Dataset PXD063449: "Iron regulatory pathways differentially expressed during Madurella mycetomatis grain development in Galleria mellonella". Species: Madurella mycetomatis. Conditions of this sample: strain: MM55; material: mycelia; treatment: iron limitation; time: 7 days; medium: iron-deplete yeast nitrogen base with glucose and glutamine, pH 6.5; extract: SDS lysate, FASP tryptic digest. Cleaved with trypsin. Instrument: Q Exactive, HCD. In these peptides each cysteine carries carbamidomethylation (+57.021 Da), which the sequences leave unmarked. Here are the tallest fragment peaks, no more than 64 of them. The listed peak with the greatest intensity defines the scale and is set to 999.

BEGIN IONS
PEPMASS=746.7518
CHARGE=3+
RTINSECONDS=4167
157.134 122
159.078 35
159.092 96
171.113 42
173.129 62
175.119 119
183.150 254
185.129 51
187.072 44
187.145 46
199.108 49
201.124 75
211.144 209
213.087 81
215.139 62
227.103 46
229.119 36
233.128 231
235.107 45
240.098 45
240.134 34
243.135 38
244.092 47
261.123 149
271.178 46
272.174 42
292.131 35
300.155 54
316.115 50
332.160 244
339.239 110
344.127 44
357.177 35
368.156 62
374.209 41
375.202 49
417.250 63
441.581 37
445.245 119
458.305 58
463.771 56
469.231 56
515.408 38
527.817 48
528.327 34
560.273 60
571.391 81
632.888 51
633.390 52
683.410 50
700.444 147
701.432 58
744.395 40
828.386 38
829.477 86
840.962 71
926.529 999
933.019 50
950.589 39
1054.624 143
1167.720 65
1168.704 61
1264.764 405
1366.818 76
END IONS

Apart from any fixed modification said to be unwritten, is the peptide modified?
None to report.

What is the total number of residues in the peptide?
20 amino acid residues.

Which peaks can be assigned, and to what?
y1 175.119, y4 458.305, y5 571.391, y6 700.444, y7 829.477, y8 926.529, y8 2+ 463.771, y9 1054.624, y9 2+ 527.817, y10 1167.720, y11 1264.764, y11 2+ 632.888, y12 2+ 683.410, y15 2+ 840.962, y17 2+ 933.019, b2 211.144, b3 374.209, b4 445.245, b7 744.395, y2-NH3 271.178, a2 183.150, a4 417.250, internal AI-CO 157.134, internal DA-CO 159.078, internal AV 171.113, internal AI 185.129, internal DA 187.072, internal TP 199.108, internal ID-CO 201.124, internal EL-CO 215.139, internal PE 227.103, internal ID 229.119, internal PY-CO 233.128, internal YA 235.107, internal EL 243.135, internal PY 261.123, internal AID 300.155, internal DAE 316.115, internal PYA 332.160, internal PLK 339.239, internal PEEL 469.231, internal PYAID 560.273, y11 2+ isotope 633.390

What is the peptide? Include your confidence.
LPYAIDAETPLKPEELAVLR
ID confidence: secure, 99%

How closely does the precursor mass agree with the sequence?
Compared with the calculated m/z (746.7509), the error amounts to +1.3 ppm.